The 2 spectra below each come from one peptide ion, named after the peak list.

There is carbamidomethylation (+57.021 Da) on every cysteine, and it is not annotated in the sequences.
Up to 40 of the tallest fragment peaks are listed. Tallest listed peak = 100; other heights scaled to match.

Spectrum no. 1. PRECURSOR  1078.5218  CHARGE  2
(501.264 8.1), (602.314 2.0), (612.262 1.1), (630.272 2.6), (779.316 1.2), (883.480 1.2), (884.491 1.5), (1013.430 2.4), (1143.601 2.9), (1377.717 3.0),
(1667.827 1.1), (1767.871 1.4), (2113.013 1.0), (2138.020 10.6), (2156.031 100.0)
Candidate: ESTATGTMPHPYPALTPEQK
P(correct): 0.90
Formula: C94H146N24O32S | Mass error: +1.6 ppm | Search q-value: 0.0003 | Protein's organism: Mus musculus | Neutral mass: 2155.029 Da | Order taken from the database: E1-A4, T5-M8, P9-H10, P11-Y12, P13-L15, P17-K20
Matched peaks: y4+ (501.264); y5+ (602.314); y8+ (883.480); y10+ (1143.601); y12+ (1377.717); y16+ (1767.871); b8+ (779.316); b10+ (1013.430); b7-H2O+ (630.272); precursor+ (2156.031)

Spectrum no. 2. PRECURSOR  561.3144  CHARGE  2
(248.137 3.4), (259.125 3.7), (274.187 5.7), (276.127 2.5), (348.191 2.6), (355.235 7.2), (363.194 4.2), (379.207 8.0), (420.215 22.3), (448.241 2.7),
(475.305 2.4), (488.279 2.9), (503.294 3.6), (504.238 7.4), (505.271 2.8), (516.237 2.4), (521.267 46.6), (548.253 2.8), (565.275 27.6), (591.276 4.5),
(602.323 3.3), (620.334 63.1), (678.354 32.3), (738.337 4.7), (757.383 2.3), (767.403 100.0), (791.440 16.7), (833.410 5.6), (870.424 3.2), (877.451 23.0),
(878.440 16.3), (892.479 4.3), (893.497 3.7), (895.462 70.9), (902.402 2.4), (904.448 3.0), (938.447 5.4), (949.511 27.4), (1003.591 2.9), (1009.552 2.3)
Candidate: LLQFVTGTSR
P(correct): 0.90
Other candidates: LLQFVTGSTR (confidence 0.10)
The fragments do not clearly separate these candidates.
Formula: C50H84N14O15 | Mass error: -8.7 ppm | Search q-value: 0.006 | Neutral mass: 1120.614 Da | Order taken from the database: T8-R10
Matched peaks (top candidate): y3+ (363.194); y4+ (420.215); y5+ (521.267); y6+ (620.334); y7+ (767.403); y8+ (895.462); y8++ (448.241); b3+ (355.235); y5-NH3+ (504.238); y6-H2O+ (602.323); y8-H2O+ (877.451); y8-NH3+ (878.440); internal FVT (348.191)

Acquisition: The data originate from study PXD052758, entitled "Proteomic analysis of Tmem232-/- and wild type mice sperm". Source species: Mus musculus. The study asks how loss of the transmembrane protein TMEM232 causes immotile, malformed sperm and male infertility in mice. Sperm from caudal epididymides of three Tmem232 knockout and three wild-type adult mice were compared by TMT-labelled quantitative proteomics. Proteins were cut into peptides with trypsin. Data acquired on timsTOF Pro. Note that fragments of known charge are reported as if singly charged.